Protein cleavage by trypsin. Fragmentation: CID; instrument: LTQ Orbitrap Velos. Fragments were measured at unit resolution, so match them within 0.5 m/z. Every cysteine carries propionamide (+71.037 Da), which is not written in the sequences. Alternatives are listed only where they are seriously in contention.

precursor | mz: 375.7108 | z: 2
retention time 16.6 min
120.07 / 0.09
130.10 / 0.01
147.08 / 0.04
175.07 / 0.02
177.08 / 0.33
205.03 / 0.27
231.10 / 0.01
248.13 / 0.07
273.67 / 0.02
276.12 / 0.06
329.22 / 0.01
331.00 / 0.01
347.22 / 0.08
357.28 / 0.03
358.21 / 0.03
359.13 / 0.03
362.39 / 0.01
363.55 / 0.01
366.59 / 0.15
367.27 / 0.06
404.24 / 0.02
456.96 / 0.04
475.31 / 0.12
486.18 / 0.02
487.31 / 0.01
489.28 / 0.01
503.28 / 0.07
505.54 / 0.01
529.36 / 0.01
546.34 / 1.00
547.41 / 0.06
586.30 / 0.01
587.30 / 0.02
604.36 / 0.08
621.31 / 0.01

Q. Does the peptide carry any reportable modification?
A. No, none to report.

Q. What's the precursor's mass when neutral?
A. Computed: 749.407 Da. Method: (m/z − 1.00728) × 2.

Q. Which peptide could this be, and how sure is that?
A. GFAQVTK
Estimated probability: 99%
Runners-up: none close

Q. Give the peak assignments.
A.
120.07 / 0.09 imm F
130.10 / 0.01 unassigned
147.08 / 0.04 y(1)
175.07 / 0.02 unassigned
177.08 / 0.33 a(2)
205.03 / 0.27 b(2)
231.10 / 0.01 unassigned
248.13 / 0.07 unassigned
273.67 / 0.02 y(5) 2+
276.12 / 0.06 b(3)
329.22 / 0.01 unassigned
331.00 / 0.01 unassigned
347.22 / 0.08 y(3)
357.28 / 0.03 unassigned
358.21 / 0.03 unassigned
359.13 / 0.03 unassigned
362.39 / 0.01 unassigned
363.55 / 0.01 unassigned
366.59 / 0.15 p-H2O 2+
367.27 / 0.06 unassigned
404.24 / 0.02 b(4)
456.96 / 0.04 unassigned
475.31 / 0.12 y(4)
486.18 / 0.02 b(5)-NH3
487.31 / 0.01 unassigned
489.28 / 0.01 unassigned
503.28 / 0.07 b(5)
505.54 / 0.01 unassigned
529.36 / 0.01 unassigned
546.34 / 1.00 y(5)
547.41 / 0.06 y(5) iso1
586.30 / 0.01 unassigned
587.30 / 0.02 b(6)-NH3
604.36 / 0.08 b(6)
621.31 / 0.01 unassigned

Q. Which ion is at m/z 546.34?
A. The signal at m/z 546.34 corresponds to y(5), namely the last 5 residues (AQVTK), charge 1+.

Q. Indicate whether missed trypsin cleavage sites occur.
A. Missed cleavages: none.